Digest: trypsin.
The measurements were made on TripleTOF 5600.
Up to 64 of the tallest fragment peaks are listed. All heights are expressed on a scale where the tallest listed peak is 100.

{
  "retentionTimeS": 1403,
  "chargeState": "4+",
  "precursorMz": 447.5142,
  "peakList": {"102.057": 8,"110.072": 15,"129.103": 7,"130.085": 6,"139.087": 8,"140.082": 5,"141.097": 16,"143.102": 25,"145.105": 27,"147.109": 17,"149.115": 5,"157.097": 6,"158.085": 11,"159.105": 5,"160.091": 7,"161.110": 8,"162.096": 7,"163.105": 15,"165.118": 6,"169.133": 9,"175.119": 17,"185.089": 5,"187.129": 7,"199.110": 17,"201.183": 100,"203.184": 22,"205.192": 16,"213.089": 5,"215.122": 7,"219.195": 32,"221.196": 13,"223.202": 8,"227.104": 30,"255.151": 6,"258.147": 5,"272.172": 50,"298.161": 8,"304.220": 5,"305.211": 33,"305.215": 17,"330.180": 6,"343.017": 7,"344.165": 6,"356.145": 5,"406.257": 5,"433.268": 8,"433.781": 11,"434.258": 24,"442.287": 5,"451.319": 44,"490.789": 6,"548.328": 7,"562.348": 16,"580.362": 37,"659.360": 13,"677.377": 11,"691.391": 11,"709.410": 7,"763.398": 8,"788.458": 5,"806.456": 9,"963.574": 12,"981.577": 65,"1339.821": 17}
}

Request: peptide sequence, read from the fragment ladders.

For the precursor at m/z 447.5142 in charge state 4+, the neutral mass is 1786.028 Da.

y ladder (C-terminus first), start = water + proton (19.018):
y1 451.319: +432.301 = K(+304.21)
y2 580.362: +129.043 = E
y3 709.410: +129.048 = E
y4 806.456: +97.046 = P
Last y ion to whole peptide (MH+): 980.58 = a gap, left open

b ions read from the N-terminal end; the starting point is a proton (1.007):
b1 434.258: +433.251 = E with the terminal +304.21
b3 981.577: +547.319 = possibly D + K(+304.21) (order not shown)

These steps get as far as (+304.21)-E[547.319]PEEK(+304.21), leaving the gaps open.

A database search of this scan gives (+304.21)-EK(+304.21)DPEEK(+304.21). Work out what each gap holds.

547.319: K(+304.21)D, 547.327 by calculation
Total: 1786.024 Da calculated, 1786.028 Da from the precursor.

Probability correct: 99%
Ion assignments: 305.211 is tag ion; 356.145 is internal PEE; 406.257 is a1; 433.781 is b2²⁺; 434.258 is b1; 451.319 is y1; 562.348 is y2-H2O; 580.362 is y2; 691.391 is y3-H2O; 709.410 is y3; 788.458 is y4-H2O; 806.456 is y4; 963.574 is b3-H2O; 981.577 is b3